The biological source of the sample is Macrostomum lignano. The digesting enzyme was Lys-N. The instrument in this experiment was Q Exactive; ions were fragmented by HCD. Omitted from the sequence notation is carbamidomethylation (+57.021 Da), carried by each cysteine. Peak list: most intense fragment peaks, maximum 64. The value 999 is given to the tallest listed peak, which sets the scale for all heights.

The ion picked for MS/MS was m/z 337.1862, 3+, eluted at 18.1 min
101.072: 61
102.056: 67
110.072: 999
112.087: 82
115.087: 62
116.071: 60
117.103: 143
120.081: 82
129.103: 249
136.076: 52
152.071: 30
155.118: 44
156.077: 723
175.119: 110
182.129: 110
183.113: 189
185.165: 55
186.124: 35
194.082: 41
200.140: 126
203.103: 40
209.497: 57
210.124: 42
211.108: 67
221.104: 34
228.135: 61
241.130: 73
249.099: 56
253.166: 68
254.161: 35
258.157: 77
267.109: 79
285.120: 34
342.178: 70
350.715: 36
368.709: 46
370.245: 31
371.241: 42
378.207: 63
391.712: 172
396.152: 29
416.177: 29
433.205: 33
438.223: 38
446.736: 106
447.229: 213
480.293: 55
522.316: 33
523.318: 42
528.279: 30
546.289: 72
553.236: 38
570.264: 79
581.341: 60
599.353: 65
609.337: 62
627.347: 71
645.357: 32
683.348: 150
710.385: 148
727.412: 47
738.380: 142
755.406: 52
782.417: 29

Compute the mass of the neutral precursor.
The value is 1008.537 Da, the product of (m/z − 1.00728) and 3.

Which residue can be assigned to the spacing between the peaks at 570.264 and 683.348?
Here the gap is 113.084, a match for leucine or isoleucine (L/I) with its residue mass of 113.084.

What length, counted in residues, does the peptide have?
It has 8 residues.

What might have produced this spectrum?
1. VQVIREEH 0.99

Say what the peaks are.
imm(Q) (101.072); imm(E) (102.056); imm(H) (110.072); imm(R-NH3) (112.087); y1+ (156.077); a2+ (200.140); b2-H2O+ (210.124); b2-NH3+ (211.108); b2+ (228.135); y2-H2O+ (267.109); y2+ (285.120); y5++ (342.178); y6++ (391.712); y3-H2O+ (396.152); y7-H2O++ (446.736); y7-NH3++ (447.229); IREE internal (528.279); y4-NH3+ (553.236); y4+ (570.264); y5+ (683.348); y6+ (782.417)

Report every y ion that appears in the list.
y1, y2, y4, y5 and y6.